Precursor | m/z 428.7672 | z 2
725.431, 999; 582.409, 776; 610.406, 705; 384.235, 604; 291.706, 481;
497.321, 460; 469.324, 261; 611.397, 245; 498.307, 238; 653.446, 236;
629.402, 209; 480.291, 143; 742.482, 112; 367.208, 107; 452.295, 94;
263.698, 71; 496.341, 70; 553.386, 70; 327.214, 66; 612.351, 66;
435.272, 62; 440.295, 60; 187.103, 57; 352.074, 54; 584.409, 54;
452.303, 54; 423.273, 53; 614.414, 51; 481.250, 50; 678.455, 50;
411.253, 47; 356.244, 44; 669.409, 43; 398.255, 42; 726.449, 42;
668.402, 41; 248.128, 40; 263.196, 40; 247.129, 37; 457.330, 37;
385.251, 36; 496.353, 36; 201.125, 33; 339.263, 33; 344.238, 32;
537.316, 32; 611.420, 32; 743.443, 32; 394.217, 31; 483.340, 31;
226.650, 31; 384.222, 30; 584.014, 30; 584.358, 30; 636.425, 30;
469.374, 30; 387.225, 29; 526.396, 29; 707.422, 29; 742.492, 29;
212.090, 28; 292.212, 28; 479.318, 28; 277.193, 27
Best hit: NLRILDL
Chance of being right: 0.80
Lower-ranked matches: GGLRLLDL (0.05)
Another sequence also explains some of the peaks.
Fragment ions (top candidate):
m/z 247.129: y2
m/z 356.244: a3
m/z 367.208: b3-NH3
m/z 384.235: b3
m/z 469.324: a4
m/z 479.318: b4-H2O
m/z 480.291: b4-NH3
m/z 497.321: b4
m/z 498.307: RILD internal
m/z 582.409: a5
m/z 610.406: b5
m/z 611.397: y5-H2O
m/z 629.402: y5
m/z 707.422: b6-H2O
m/z 725.431: b6
m/z 742.482: y6

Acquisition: The material is from Mus musculus. The sample: material: plasma; extract: endogenous peptide extract. Protease treatment was omitted before the peptides were measured. MS instrument: timsTOF HT.